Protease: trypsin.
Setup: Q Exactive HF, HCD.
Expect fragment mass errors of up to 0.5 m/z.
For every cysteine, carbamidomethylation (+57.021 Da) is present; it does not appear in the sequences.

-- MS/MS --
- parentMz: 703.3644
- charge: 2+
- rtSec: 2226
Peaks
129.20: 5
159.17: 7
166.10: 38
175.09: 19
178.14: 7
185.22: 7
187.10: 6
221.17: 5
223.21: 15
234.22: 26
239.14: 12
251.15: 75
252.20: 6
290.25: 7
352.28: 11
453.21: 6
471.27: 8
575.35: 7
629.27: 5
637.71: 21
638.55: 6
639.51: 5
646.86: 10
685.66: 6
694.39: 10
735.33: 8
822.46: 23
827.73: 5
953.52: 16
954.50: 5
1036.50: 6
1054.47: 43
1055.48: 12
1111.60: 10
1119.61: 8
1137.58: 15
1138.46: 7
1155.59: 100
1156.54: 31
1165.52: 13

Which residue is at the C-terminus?
Arginine, written R.

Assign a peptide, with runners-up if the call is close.
IHTTMSGYQVLR [very strong, 99%]

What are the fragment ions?
mz,ion
175.09,y1
223.21,a2
251.15,b2
352.28,b3
453.21,b4
646.86,y11^2
694.39,p-H2O^2
735.33,y6
822.46,y7
953.52,y8
954.50,y8 M+1
1036.50,y9-H2O
1054.47,y9
1055.48,y9 M+1
1137.58,y10-H2O
1155.59,y10
1156.54,y10 M+1

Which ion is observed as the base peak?
m/z: 1155.59 | Ion: y10 | Description: the last 10 residues (TTMSGYQVLR), charge 1+

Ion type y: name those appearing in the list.
y1, y6, y7, y8, y9, y10 and y11.

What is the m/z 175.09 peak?
m/z 175.09 is identified as y1, representing the last residue (R), charge 1+.

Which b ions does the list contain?
b2, b3 and b4.